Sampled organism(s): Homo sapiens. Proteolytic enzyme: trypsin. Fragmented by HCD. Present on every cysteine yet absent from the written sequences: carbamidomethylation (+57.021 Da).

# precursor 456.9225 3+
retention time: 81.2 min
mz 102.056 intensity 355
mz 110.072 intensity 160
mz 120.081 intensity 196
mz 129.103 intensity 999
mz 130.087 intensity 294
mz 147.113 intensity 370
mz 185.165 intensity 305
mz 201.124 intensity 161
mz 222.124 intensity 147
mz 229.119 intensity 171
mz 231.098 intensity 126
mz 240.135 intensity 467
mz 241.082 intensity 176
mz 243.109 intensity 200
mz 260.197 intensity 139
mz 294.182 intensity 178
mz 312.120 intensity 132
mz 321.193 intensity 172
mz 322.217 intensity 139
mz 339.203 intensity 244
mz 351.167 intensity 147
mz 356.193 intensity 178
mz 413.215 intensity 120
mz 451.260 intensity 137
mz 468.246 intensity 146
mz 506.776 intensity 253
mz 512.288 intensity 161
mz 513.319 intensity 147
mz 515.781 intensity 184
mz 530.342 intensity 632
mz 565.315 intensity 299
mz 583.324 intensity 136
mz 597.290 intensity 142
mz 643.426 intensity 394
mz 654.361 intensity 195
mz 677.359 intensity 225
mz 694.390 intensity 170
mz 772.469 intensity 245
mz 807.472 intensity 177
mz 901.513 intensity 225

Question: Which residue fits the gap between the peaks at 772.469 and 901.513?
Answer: gap=129.044; residue=glutamate (E); residue mass=129.043

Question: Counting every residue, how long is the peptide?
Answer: The peptide has 11 residues.

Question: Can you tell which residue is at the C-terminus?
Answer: Lysine (K).

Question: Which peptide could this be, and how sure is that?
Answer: (pyro)-QKVEEELNRLK
Confidence: 0.99

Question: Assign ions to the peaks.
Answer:
ion	m/z
y(1)	147.113
y(2)	260.197
y(4)	530.342
y(5)	643.426
y(5)^2+	322.217
y(6)	772.469
y(7)	901.513
y(7)^2+	451.260
y(8)^2+	515.781
y(9)^2+	565.315
b(2)	240.135
b(3)	339.203
b(4)	468.246
b(5)	597.290
y(1)-H2O	129.103
y(1)-NH3	130.087
y(4)-NH3	513.319
y(8)-H2O^2+	506.776
b(2)-H2O	222.124
b(3)-H2O	321.193
int VE-CO	201.124
int VE	229.119
E immonium	102.056

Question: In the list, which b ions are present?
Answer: b2, b3, b4 and b5.

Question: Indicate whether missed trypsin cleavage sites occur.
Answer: 2 (after K2 and R9).